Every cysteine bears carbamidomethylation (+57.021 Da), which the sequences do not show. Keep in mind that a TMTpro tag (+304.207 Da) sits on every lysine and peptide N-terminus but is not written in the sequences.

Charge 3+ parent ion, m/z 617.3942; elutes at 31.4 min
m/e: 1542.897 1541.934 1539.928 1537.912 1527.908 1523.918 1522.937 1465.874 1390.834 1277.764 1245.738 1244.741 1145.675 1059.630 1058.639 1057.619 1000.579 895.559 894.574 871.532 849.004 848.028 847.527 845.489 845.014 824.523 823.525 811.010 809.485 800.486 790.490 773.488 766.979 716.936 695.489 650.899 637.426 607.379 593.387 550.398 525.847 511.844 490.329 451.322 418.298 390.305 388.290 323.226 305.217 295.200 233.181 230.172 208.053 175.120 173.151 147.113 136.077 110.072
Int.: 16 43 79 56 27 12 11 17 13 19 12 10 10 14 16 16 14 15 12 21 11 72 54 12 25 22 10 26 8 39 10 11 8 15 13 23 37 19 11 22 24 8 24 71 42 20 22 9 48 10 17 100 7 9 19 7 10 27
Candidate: LKEAYSVK
Conf.: 99%
Other contenders: none
Modifications: only the fixed ones | Molecular formula: C67[13C]21H147N13[15N]6O22 | Calculated mass: 1849.1495 Da | Precursor mass error: +6.1 ppm | Explained intensity: 32% | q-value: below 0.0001 | Protein match: Pre-mRNA-processing-splicing factor 8 (Prpf8, Q99PV0) | Measured neutral mass: 1849.161 Da | Residues the ladder does not order: none
Identified fragments: y1 +K 451.32; y2 +V 550.40; y3 +S 637.43; y4 +Y 800.49; y5 +A 871.53; y6 +E 1000.58; y7^2 +K 716.94; b1 +L 418.30; b3^2 +KE 490.33; b4^2 +A 525.85; b5^2 +Y 607.38; b6^2 +S 650.90; a1 390.31; imm(Y) 136.08; tag ion 305.22

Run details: In terms of species, the sample is from Mus musculus. Recorded for this sample: material: medial prefrontal cortex. The peptides result from digestion with trypsin. The instrument was Orbitrap Fusion Lumos.